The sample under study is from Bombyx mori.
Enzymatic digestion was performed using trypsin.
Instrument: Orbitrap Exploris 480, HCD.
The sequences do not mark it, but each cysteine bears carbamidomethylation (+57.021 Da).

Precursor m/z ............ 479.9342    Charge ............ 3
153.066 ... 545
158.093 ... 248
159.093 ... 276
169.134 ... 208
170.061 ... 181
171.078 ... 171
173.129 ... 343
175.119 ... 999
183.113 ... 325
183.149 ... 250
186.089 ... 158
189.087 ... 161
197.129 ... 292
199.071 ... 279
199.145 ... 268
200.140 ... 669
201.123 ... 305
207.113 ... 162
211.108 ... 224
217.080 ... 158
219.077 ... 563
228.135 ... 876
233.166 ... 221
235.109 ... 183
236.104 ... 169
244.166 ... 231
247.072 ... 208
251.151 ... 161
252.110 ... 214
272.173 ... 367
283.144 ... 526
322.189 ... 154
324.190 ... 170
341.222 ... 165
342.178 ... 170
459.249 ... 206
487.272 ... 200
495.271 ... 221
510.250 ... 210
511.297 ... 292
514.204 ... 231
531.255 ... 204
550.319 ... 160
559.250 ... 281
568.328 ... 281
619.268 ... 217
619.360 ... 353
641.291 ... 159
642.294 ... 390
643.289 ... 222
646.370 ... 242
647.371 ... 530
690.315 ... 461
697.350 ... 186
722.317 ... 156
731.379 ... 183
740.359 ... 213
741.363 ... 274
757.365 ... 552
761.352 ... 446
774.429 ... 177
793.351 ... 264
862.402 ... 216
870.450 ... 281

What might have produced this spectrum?
INLNLIFDHNPK [99%]

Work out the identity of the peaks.
244.166 y2, 495.271 y4, 757.365 y6, 870.450 y7, 228.135 b2, 341.222 b3, 211.108 b2-NH3, 324.190 b3-NH3, 200.140 a2

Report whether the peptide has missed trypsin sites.
There are none.

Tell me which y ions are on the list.
y2, y4, y6 and y7.

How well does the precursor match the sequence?
Using the theoretical m/z of 479.9331, one obtains an error of +2.2 ppm.

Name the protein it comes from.
Elongator complex protein 1 (Elp1, D9N4J5), residues 702 to 713.